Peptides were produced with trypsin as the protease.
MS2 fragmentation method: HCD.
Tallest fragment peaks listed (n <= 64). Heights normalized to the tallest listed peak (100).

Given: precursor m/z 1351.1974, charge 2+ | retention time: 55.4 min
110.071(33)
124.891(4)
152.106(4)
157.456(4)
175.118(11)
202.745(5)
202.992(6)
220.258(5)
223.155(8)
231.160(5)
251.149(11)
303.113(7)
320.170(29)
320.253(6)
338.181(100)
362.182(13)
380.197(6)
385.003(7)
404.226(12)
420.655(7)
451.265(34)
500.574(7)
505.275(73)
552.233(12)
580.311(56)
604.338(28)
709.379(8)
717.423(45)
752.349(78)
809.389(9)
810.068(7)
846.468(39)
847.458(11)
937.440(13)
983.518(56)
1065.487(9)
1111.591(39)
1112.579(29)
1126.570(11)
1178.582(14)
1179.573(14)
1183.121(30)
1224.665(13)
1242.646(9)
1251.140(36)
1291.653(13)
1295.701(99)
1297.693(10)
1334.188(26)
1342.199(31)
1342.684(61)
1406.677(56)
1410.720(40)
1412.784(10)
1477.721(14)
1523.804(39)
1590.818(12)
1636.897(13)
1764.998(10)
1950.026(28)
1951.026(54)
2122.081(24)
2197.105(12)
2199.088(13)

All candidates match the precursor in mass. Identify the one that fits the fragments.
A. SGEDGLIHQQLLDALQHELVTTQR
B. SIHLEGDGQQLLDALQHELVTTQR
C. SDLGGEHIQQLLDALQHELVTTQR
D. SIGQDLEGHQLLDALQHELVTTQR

The answer is B. Matched ions (b and y): 22 for A, 29 for B, 22 for C and 22 for D.

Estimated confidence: 0.99
Fragment annotation:
ion	m/z
imm. H	110.071
y1	175.118
IH-CO internal	223.155
IH internal	251.149
b3-H2O	320.170
b3	338.181
y3	404.226
b4	451.265
y4	505.275
b5	580.311
y5	604.338
y6	717.423
b7	752.349
b8	809.389
y7	846.468
b9	937.440
y8	983.518
b10	1065.487
y9	1111.591
b11	1178.582
y10	1224.665
y22-NH3^2	1242.646
y22^2	1251.140
b12	1291.653
y11	1295.701
precursor-H2O^2	1342.199
precursor-NH3^2	1342.684
b13	1406.677
y12	1410.720
b14	1477.721
y13	1523.804
b15	1590.818
y14	1636.897
y17	1950.026
y17 iso1	1951.026
y19	2122.081
b20	2197.105